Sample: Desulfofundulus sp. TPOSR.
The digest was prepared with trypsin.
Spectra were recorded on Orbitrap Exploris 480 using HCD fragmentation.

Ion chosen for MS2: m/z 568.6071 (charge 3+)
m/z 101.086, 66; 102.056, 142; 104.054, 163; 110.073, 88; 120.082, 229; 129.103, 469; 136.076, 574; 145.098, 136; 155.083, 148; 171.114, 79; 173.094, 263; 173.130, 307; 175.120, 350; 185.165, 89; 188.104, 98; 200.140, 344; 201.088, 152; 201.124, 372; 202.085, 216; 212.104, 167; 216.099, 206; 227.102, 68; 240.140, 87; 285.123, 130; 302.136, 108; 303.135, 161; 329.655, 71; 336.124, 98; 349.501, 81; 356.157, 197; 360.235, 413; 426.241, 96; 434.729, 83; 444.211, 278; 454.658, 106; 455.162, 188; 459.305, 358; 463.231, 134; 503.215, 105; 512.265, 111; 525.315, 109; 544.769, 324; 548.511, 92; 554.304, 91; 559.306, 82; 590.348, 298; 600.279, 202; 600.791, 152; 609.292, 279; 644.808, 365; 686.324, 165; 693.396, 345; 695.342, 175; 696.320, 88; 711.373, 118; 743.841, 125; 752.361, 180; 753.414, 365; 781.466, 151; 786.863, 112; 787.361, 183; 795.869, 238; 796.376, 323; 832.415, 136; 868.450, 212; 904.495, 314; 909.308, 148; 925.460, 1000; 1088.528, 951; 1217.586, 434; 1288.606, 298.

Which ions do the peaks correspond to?
y_8 925.460
y_9 1088.528
imm(Y) 136.076
y_10 1217.586
y_3 360.235
b_2 201.124
y_6 753.414
y_11^2+ 644.808
y_4 459.305
y_1 175.120
y_9^2+ 544.769
y_14^2+ isotope 796.376
a_2 173.130
y_5 590.348
y_11 1288.606
y_10^2+ 609.292
TA internal 173.094
y_14^2+ 795.869
SN internal 202.085
y_7 868.450
NT internal 216.099
y_10-18^2+ 600.279
y_14-17^2+ 787.361
y_13^2+ 752.361
y_12^2+ 695.342
y_12-18^2+ 686.324
imm(M) 104.054
AE internal 201.088
TA-18 internal 155.083
imm(E) 102.056
TA-28 internal 145.098
y_8^2+ 463.231
y_13-17^2+ 743.841
y_14-18^2+ 786.863
TAE internal 302.136
NT-28 internal 188.104
YGD internal 336.124
y_7^2+ 434.729

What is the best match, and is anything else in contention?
{"ISNTAEYGDYMVGKR": "90%"}

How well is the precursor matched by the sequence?
Error in ppm: +0.6 (calculated m/z 568.6068).

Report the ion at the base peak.
The peak at m/z 925.460 belongs to y_8, i.e. the last 8 residues (GDYMVGKR), charge 1+.